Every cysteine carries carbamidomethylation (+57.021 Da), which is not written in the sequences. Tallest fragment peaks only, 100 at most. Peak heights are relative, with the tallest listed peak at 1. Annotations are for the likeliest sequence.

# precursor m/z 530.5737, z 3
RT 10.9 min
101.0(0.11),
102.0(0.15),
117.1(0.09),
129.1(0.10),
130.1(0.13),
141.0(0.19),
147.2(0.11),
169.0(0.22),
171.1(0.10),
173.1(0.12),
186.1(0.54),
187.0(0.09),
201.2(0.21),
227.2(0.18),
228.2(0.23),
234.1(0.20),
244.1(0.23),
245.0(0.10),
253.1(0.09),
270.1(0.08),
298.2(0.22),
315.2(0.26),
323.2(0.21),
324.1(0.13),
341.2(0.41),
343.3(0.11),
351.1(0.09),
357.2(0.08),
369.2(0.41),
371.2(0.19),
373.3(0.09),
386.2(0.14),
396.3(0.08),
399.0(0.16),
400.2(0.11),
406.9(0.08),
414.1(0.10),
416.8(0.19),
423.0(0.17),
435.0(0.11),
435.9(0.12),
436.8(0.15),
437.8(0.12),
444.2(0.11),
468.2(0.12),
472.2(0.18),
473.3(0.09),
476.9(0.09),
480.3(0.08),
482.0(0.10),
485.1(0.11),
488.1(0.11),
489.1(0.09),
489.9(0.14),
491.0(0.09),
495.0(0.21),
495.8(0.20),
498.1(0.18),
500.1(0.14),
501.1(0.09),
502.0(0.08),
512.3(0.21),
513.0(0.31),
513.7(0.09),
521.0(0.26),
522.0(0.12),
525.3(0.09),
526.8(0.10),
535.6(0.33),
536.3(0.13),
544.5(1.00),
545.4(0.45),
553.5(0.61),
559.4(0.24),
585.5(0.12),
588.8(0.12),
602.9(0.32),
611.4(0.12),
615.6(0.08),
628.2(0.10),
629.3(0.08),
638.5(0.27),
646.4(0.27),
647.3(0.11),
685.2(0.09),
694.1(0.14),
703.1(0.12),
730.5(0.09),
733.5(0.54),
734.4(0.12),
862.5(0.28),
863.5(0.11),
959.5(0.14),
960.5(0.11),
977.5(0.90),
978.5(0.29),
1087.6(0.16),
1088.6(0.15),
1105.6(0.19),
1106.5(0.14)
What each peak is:
147.2,y1 +K
559.4,y5
646.4,y6 +S
733.5,y7 +S
862.5,y8 +E
977.5,y9 +D
1105.6,y10 +Q
553.5,y10^2+
602.9,y11^2+ +V
638.5,y12^2+ +A
703.1,y13^2+ +E
186.1,b2 +AN
315.2,b3 +E
386.2,b4 +A
544.5,y10-H2O^2+
298.2,b3-NH3
369.2,b4-NH3 or y10^3+
647.3,y6 isotope
734.4,y7 isotope
863.5,y8 isotope
978.5,y9 isotope
1106.5,y10 isotope
Likeliest peptide: ANEAVQDESSSTHSK
Conf.: very high
Formula: C62H100N20O29 | Mass error: +1.7 ppm | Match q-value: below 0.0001 | Protein match: Ribosome-binding factor A (TGME49_298040, S8F8G9) | Protein positions: 505-519 | Species: Toxoplasma gondii | Measured neutral mass: 1588.699 Da

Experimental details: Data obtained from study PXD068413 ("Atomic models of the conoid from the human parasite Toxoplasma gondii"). The analysed material came from Toxoplasma gondii. The protein sample was treated with trypsin for digestion. The experiment used Orbitrap Eclipse as its mass spectrometer. Low-resolution MS/MS; allow 0.5 m/z on fragment masses.